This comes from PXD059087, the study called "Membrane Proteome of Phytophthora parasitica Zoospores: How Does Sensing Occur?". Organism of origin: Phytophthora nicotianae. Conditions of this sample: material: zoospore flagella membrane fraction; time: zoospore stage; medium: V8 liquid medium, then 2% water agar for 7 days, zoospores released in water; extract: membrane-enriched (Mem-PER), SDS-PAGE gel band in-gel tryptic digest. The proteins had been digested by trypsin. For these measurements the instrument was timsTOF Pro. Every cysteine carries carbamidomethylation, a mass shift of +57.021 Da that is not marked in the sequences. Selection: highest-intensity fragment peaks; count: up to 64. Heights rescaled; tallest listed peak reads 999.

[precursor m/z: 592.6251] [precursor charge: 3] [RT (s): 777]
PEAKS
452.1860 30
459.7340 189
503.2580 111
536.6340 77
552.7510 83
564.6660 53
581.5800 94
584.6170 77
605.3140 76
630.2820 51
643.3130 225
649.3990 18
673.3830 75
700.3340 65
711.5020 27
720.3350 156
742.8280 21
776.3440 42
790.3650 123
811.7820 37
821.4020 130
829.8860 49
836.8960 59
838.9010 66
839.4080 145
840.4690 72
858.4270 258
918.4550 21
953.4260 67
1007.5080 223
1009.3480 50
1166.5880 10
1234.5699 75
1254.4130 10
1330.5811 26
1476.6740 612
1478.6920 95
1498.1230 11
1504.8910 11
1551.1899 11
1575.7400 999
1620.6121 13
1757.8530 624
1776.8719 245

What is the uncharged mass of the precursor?
1774.853 Da. Working: subtract the proton mass 1.00728 from the m/z, then multiply by 3.

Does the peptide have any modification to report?
Yes. Modification(s): deamidation on Q8.

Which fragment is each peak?
605.3140 is y5; 720.3350 is y6; 821.4020 is y7; 918.4550 is y8; 552.7510 is y10(2+); 1476.6740 is y13; 1575.7400 is y14; 838.9010 is y15(2+); 858.4270 is b8; 829.8860 is y15-18(2+)

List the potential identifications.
{"VTVDKEGQ[Deamidated]PTDTLDEK": "fairly high"}

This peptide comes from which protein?
AMP-dependent synthetase/ligase domain-containing protein (L917_20861, W2JZE6), residues 544 to 559; the same sequence is also encoded elsewhere (other genes: 2).

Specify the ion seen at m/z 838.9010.
The peak at m/z 838.9010 is assigned to y15(2+), which represents the last 15 residues (TVDKEGQPTDTLDEK), charge 2+.

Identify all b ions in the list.
b8.

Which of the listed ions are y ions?
y5, y6, y7, y8, y10, y13, y14 and y15.